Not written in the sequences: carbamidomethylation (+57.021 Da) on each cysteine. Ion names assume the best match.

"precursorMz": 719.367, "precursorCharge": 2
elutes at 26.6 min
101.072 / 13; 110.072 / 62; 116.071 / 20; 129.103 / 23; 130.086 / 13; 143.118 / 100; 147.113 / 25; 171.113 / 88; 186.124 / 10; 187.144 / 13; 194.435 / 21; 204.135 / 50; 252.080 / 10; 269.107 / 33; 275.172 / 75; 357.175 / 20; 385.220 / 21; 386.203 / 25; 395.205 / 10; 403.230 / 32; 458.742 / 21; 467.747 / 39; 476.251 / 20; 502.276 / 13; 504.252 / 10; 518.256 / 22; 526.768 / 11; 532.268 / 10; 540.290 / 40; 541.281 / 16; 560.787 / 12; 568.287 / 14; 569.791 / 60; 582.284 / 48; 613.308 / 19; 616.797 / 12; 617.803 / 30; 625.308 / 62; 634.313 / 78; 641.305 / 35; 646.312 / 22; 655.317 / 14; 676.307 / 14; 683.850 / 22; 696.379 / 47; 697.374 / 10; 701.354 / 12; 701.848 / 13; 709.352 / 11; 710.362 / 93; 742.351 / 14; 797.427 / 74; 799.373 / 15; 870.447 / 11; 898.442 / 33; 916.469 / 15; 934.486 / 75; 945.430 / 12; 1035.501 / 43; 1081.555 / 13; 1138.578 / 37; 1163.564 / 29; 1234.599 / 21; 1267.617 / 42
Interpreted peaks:
- 147.11: y1
- 204.14: y2
- 275.17: y3
- 403.23: y4
- 540.29: y5
- 696.38: y7
- 797.43: y8
- 934.49: y9
- 467.75: y9++
- 1081.56: y10
- 541.28: y10++
- 1138.58: y11
- 569.79: y11++
- 1267.62: y12
- 634.31: y12++
- 683.85: y13++
- 171.11: b2
- 357.18: b4
- 641.31: b6
- 742.35: b7
- 799.37: b8
- 898.44: b9
- 1035.50: b10
- 518.26: b10++
- 1163.56: b11
- 582.28: b11++
- 1234.60: b12
- 617.80: b12++
- 646.31: b13++
- 129.10: y1-H2O
- 130.09: y1-NH3
- 186.12: y2-H2O
- 385.22: y4-H2O
- 386.20: y4-NH3
- 916.47: y9-H2O
- 458.74: y9-H2O++
- 560.79: y11-H2O++
- 625.31: y12-H2O++
- 143.12: a2
- 613.31: a6
- 870.45: a9
- 710.36: p-H2O++
- 395.21: int. HTGV
- 101.07: Imm-Q
- 110.07: Imm-H
Interpretation: AVQ(+0.98)GFHTGVHQAGK
Conf.: 0.99
PTMs: deamidation on Q3
Molecular formula: C63H96N20O19
Species: Homo sapiens
Observed mass: 1436.719 Da

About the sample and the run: The origin of the sample is Homo sapiens. Experimental condition: material: saliva; clinical group: healthy; fraction: 6. Enzyme used for proteolysis: trypsin. Ion dissociation was performed by HCD.